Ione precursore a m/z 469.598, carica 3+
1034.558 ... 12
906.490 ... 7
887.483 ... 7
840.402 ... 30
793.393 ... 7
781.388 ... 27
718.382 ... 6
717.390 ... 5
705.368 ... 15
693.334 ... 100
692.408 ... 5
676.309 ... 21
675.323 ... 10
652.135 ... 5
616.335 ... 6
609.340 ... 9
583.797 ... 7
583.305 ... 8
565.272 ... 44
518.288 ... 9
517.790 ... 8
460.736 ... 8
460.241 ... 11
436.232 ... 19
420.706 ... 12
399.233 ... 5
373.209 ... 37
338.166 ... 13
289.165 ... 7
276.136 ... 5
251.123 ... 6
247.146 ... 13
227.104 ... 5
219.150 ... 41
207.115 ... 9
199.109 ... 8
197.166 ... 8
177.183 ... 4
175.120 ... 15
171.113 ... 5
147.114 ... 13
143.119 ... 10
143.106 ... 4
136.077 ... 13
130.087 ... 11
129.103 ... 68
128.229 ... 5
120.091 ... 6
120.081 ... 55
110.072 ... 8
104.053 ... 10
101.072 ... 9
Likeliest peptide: KIMFGLTKDPEK
Match confidence: 0.99
Chemical formula: C64H107N15O18S
Theoretical neutral mass: 1405.7639 Da
Bond coverage: 7 of 11
Protein: DUF4264 domain-containing protein (SAMN02745219_00904, A0A1M6DG56)
Position in protein: 37-48
Precursor neutral mass: 1405.772 Da
Residues the ladder does not order: K1-I2, M3-F4, K8-D9, P10-E11
Labelled peaks: 147.114 [y_1]; 373.209 [y_3]; 616.335 [y_5]; 717.390 [y_6]; 887.483 [y_8]; 583.305 [y_10^2]; 289.165 [b_5^2]; 1034.558 [b_9]; 517.790 [b_9^2]; 129.103 [y_1-H2O]; 130.087 [y_1-NH3]; 104.053 [immonium M]; 120.081 [immonium F]; 518.288 [b_9^2 13C]

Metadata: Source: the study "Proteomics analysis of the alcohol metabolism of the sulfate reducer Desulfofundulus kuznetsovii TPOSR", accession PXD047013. Origin (species): Desulfofundulus sp. TPOSR. The study asks which enzymes a newly isolated thermophilic sulfate reducer uses to oxidise methanol, since its methyl transferase operon is incomplete. Cells were grown with sulfate and methanol, ethanol or lactate as electron donor, in medium with or without cobalt and vitamin B12, and whole-cell proteomes were compared by label-free quantification. Sample conditions: strain: TPOSR (DSM 110707); genome: GCF_011393055.1; material: cells; treatment: lactate (20 mM) as electron donor; time: mid-exponential phase. The peptides come from proteins digested with trypsin. Note that the data were acquired on Orbitrap Exploris 480 with HCD fragmentation.